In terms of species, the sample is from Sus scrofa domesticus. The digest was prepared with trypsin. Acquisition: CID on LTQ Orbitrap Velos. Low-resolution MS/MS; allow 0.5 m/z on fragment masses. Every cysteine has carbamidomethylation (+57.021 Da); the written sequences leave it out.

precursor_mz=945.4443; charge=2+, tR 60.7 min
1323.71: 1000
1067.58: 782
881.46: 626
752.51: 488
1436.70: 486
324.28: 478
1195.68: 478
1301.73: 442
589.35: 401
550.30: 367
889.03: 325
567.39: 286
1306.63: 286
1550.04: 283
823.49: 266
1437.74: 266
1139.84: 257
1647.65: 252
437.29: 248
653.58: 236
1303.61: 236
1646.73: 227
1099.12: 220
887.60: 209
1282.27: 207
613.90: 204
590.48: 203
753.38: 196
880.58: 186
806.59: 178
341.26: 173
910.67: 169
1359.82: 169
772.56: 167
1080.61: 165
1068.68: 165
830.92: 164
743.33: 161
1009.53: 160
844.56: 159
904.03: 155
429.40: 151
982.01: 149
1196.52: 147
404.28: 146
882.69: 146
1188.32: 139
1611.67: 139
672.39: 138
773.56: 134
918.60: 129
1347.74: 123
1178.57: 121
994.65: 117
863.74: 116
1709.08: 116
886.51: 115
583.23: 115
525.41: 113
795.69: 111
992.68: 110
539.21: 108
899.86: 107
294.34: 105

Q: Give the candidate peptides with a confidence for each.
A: NPELLQQWEYCGQPK 99%

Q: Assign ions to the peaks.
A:
429.40,y_4
589.35,y_5
752.51,y_6
881.46,y_7
1067.58,y_8
1195.68,y_9
1323.71,y_10
1436.70,y_11
341.26,b_3
567.39,b_5
823.49,b_7
1009.53,b_8
1301.73,b_10
1646.73,b_13
1178.57,y_9-NH3
1306.63,y_10-NH3
324.28,b_3-NH3
437.29,b_4-NH3
550.30,b_5-NH3
590.48,y_5 M+1
753.38,y_6 M+1
1068.68,y_8 M+1
1196.52,y_9 M+1
1437.74,y_11 M+1
1647.65,b_13 M+1